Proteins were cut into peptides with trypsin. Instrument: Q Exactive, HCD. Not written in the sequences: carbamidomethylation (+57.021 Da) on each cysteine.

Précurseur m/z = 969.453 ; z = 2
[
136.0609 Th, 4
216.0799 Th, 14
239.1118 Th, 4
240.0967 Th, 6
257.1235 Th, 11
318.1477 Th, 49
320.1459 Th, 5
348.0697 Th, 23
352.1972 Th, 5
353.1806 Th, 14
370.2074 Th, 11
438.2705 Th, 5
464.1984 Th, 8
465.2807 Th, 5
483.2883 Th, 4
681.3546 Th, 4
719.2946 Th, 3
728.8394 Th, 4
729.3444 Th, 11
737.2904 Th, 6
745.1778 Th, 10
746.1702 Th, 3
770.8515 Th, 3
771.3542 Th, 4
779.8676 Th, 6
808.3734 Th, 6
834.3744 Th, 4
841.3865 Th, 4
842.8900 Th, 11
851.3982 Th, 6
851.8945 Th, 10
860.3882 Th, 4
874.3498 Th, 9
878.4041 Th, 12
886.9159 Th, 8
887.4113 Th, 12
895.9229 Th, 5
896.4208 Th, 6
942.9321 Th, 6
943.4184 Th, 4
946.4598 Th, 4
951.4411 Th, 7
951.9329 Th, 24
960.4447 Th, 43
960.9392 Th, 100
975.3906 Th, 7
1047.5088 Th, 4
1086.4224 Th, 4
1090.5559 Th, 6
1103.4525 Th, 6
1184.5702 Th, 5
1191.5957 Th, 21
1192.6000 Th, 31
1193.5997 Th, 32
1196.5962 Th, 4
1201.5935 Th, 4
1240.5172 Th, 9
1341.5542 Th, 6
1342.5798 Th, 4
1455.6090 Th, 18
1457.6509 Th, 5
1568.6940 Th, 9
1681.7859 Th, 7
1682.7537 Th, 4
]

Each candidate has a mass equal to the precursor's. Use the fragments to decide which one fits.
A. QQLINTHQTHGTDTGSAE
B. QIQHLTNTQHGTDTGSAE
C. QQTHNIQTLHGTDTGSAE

Answer: A
b and y ion matches: 16 for A, 8 for B and 8 for C.

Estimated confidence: 99%
Peaks accounted for:
| m/z | ion |
|---|---|
| 960.9392 | prec-NH3²⁺ |
| 960.4447 | prec-H2O²⁺ |
| 1455.6090 | y14 |
| 353.1806 | b3-NH3 |
| 887.4113 | b17-NH3²⁺ |
| 257.1235 | b2 |
| 729.3444 | b13-NH3²⁺ |
| 370.2074 | b3 |
| 851.8945 | b16-NH3²⁺ |
| 1240.5172 | y12 |
| 874.3498 | y9 |
| 1568.6940 | y15 |
| 886.9159 | b17-H2O²⁺ |
| 464.1984 | y5 |
| 975.3906 | y10 |
| 1681.7859 | y16 |
| 1341.5542 | y13 |
| 779.8676 | b14-NH3²⁺ |
| 240.0967 | b2-NH3 |
| 896.4208 | y17-H2O²⁺ |
| 851.3982 | b16-H2O²⁺ |
| 1103.4525 | y11 |
| 737.2904 | y8 |
| 808.3734 | b15-NH3²⁺ |
| 352.1972 | b3-H2O |
| 1184.5702 | b10-NH3 |
| 465.2807 | b4-H2O |
| 895.9229 | b17²⁺ |
| 1457.6509 | b13-NH3 |
| 841.3865 | y16²⁺ |
| 728.8394 | b13-H2O²⁺ |
| 946.4598 | b8-NH3 |
| 1047.5088 | b9-NH3 |
| 1201.5935 | b10 |
| 239.1118 | b2-H2O |
| 1086.4224 | y11-NH3 |
| 483.2883 | b4 |
| 681.3546 | b6-NH3 |
| 719.2946 | y8-H2O |